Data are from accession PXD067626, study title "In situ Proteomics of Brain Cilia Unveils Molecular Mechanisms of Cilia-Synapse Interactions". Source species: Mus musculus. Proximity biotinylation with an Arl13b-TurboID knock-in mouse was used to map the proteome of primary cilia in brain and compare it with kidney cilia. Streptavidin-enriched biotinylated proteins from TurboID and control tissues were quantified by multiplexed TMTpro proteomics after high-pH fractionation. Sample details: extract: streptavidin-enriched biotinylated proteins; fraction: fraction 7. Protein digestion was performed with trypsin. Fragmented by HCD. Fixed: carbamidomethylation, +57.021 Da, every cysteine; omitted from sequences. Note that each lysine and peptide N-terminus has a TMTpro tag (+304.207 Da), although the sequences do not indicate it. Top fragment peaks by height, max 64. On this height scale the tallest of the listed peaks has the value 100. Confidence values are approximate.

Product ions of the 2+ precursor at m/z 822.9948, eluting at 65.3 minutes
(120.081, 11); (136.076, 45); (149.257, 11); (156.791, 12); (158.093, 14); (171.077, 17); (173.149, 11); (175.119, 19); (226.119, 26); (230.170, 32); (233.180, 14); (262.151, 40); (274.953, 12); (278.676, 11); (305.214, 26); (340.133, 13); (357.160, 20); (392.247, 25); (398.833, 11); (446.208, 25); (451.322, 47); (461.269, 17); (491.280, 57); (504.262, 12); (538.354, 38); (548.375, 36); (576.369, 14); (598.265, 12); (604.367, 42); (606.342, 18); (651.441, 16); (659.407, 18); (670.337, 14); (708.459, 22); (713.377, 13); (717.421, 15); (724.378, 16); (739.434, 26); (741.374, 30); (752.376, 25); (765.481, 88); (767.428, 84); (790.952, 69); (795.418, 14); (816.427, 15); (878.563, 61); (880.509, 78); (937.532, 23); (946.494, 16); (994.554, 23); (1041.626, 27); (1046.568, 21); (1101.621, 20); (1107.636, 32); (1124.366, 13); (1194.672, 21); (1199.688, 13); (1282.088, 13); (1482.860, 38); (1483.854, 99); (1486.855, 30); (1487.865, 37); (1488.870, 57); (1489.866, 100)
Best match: GELYIGGLSK, probability 99%
Molecular formula: C63[13C]14H127N13[15N]4O21 | Calculated mass: 1643.9744 Da | Error: +0.4 ppm | Explained intensity: 41% | Cleavages seen: 8 of 9 | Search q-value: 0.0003 | Neutral mass: 1643.975 Da | Stretches of unproven order: G1-E2
Marked peaks: imm. Y 136.076 | intact tag 305.214 | y1 451.322 | b2 491.280 | y2 538.354 | a3 576.369 | b3 604.367 | y3 651.441 | y4 708.459 | a4 739.434 | y5 765.481 | b4 767.428 | y6 878.563 | b5 880.509 | b6 937.532 | b7 994.554 | y7 1041.626 | b8 1107.636 | b9 1194.672